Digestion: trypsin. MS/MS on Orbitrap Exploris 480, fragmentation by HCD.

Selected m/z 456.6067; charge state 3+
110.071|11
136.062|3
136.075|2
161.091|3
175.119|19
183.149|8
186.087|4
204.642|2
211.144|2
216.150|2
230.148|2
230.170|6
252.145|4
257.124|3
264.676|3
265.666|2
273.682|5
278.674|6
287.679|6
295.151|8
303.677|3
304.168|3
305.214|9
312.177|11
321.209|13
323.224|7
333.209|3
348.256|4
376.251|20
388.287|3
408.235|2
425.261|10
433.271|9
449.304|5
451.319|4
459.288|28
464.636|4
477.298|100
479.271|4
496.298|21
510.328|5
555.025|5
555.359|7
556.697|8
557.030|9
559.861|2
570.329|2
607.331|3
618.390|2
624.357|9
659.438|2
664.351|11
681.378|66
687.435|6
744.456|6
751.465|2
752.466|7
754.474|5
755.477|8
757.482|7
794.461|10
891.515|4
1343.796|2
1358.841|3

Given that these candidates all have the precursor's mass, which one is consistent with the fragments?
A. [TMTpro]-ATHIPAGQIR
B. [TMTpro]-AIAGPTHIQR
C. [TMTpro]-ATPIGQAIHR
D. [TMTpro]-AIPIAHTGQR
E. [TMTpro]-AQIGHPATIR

Option C: [TMTpro]-ATPIGQAIHR. b and y ions matched in the spectrum: 4 for A, 2 for B, 12 for C, 2 for D and 2 for E.

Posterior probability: 99%
Explained peaks:
- b_2, 477.298
- y_6, 681.378
- b_2-H2O, 459.288
- y_4, 496.298
- b_1, 376.251
- y_1, 175.119
- y_6-NH3, 664.351
- H immonium, 110.071
- y_2, 312.177
- y_3, 425.261
- y_7, 794.461
- intact tag, 305.214
- y_5, 624.357
- PI-CO internal, 183.149
- y_2-NH3, 295.151
- b_4, 687.435
- b_5, 744.456
- a_2, 449.304
- a_1, 348.256
- GQ internal, 186.087
- y_8, 891.515
- y_4-NH3, 479.271
- y_5-NH3, 607.331
- y_5-NH3^2, 304.168
- GQA internal, 257.124
- a_4, 659.438
- PI internal, 211.144
- y_3-NH3, 408.235